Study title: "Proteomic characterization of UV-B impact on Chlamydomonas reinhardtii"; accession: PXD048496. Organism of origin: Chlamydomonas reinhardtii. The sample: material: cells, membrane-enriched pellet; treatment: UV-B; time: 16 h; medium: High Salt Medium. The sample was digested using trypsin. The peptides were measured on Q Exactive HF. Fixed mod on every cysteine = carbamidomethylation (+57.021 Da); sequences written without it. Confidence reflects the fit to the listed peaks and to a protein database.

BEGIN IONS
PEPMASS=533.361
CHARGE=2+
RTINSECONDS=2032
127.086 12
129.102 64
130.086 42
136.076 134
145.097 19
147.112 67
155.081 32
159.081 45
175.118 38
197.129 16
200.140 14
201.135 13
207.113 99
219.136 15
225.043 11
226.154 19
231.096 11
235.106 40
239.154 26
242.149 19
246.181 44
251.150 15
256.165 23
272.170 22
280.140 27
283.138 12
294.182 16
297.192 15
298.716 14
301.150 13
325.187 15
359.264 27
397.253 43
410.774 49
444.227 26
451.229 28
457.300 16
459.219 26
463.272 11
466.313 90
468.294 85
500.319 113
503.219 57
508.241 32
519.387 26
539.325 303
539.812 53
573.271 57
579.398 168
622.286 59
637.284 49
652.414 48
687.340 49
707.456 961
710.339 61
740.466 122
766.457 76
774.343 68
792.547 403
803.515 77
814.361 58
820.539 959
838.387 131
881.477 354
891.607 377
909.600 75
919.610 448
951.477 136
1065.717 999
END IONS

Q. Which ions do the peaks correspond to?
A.
  147.11 y1 +K
  246.18 y2 +V
  359.26 y3 +L
  466.31 b4
  579.40 b5 +L
  707.46 b6 +Q
  820.54 b7 +L
  410.77 b7^2+
  919.61 b8 +V
  129.10 y1-H2O
  130.09 y1-NH3
  803.52 b7-NH3
  792.55 a7
  891.61 a8
  1065.72 prec

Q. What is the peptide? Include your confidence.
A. RPLVLQLVK (confidence 99%)
Looks chimeric with: YATGAGPVDNLAAHLK [z=3] - b2 235.11, y3 397.25, y4 468.29, y6 652.41, y7 766.46, y8 881.48